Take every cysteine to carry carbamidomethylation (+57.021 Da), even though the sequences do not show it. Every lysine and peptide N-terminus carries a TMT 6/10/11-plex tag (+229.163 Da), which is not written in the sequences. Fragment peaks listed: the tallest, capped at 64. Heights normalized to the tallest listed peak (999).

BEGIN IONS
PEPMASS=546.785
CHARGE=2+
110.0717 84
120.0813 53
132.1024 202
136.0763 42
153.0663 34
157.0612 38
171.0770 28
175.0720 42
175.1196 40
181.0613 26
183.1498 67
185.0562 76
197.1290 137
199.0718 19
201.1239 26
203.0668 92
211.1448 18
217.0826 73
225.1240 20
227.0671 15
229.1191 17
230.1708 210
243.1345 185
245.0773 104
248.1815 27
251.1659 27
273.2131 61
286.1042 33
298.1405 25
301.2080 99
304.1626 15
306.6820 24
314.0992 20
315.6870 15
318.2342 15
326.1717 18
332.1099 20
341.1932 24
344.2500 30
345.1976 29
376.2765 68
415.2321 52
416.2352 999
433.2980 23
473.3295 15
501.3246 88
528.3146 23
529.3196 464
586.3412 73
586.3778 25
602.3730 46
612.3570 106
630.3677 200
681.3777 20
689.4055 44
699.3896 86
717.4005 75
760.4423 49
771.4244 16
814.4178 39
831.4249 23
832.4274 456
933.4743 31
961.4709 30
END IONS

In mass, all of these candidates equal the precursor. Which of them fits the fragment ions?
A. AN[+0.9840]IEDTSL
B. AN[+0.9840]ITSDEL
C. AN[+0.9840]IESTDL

AN[+0.9840]ITSDEL, labeled B.

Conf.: high
Fragment annotation:
132.10 → y1
175.07 → int SD-CO
185.06 → int SD-H2O
201.12 → int N[+0.9840]I-CO
203.07 → int SD
217.08 → int DE-CO
227.07 → int DE-H2O
229.12 → int N[+0.9840]I
230.17 → intact tag
243.13 → y2-H2O
245.08 → int DE
273.21 → a1
301.21 → b1
314.10 → int SDE-H2O
332.11 → int SDE
416.24 → b2
501.32 → a3
529.32 → b3
602.37 → a4
612.36 → b4-H2O
630.37 → b4
689.41 → a5
699.39 → b5-H2O
717.40 → b5
814.42 → b6-H2O
832.43 → b6
933.47 → a7
961.47 → b7